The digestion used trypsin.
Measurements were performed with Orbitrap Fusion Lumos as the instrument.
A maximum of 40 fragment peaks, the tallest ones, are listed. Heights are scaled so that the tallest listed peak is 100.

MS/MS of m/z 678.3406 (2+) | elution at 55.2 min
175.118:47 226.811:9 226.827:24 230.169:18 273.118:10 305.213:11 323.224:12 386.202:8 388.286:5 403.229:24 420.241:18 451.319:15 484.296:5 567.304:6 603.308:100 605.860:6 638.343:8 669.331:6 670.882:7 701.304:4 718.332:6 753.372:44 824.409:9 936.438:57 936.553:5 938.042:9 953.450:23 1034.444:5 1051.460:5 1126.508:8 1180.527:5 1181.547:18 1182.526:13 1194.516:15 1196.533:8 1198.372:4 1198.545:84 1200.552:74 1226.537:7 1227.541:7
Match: [TMTpro]-DFADAELDR
Chance of being right: 99%
Modifications: a TMTpro tag on the N-terminus
Chemical formula: C52[13C]7H91N13[15N]2O21
Calculated monoisotopic mass: 1354.6689 Da
Share of listed intensity explained: 51%
Bond coverage: 7 of 8
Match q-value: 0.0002
Measured neutral mass: 1354.667 Da
Explained peaks: 175.118 = y1 | 403.229 = y3 | 603.308 = y5 | 718.332 = y6 | 936.438 = y8 | 420.241 = b1 | 567.304 = b2 | 638.343 = b3 | 753.372 = b4 | 824.409 = b5 | 953.450 = b6 | 273.118 = y2-NH3 | 386.202 = y3-NH3 | 701.304 = y6-NH3 | 669.331 = precursor-H2O++ | 305.213 = tag ion